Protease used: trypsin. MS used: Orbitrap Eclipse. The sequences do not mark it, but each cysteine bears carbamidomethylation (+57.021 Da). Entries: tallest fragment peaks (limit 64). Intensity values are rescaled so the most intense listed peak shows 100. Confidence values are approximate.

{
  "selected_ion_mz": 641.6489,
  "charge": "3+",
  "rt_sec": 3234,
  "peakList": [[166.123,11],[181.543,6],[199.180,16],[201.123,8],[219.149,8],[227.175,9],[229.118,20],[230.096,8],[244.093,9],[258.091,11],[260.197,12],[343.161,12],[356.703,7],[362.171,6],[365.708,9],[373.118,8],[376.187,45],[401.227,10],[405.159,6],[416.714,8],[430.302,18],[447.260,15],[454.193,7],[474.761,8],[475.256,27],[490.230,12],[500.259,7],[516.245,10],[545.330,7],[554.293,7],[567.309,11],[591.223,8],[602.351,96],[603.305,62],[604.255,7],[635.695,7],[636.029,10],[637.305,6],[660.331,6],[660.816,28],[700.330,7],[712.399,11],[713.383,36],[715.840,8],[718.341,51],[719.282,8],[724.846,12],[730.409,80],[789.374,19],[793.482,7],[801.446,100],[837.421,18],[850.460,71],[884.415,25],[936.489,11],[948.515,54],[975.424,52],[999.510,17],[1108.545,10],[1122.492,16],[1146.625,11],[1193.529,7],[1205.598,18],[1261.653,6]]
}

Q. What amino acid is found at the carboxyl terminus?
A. K (lysine).

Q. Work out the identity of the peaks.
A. y2 260.197 | y4 430.302 | y5 545.330 | y6 602.351 | y7 730.409 | y7++ 365.708 | y8 801.446 | y8++ 401.227 | y9 948.515 | y9++ 474.761 | y10 1108.545 | y11 1205.598 | y12++ 660.816 | y13++ 724.846 | b2 229.118 | b3 376.187 | b4 475.256 | b6 718.341 | b8 975.424 | b9 1122.492 | b10 1193.529 | y7-H2O 712.399 | y7-NH3 713.383 | y7-H2O++ 356.703 | y13-H2O++ 715.840 | b6-H2O 700.330 | a2 201.123 | a4 447.260 | int. LI-CO 199.180 | int. LI 227.175 | int. PC-CO 230.096 | int. QD 244.093 | int. PC 258.091 | int. VQD 343.161 | int. DFV 362.171 | int. DPC 373.118 | int. PCF 405.159 | int. DFVQ 490.230 | int. PCFAQ 604.255

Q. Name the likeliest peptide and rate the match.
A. {"LDFVQDPCFAQGDGLIK": "confident, 99%"}

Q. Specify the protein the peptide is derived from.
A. 26S proteasome non-ATPase regulatory subunit 13 (PSMD13, Q9UNM6), residues 42 to 58.

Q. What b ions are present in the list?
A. b2, b3, b4, b6, b8, b9 and b10.

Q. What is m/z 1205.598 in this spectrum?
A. m/z 1205.598 is assigned as y11, that is, the last 11 residues (PCFAQGDGLIK), charge 1+.

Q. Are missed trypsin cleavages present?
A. No, none.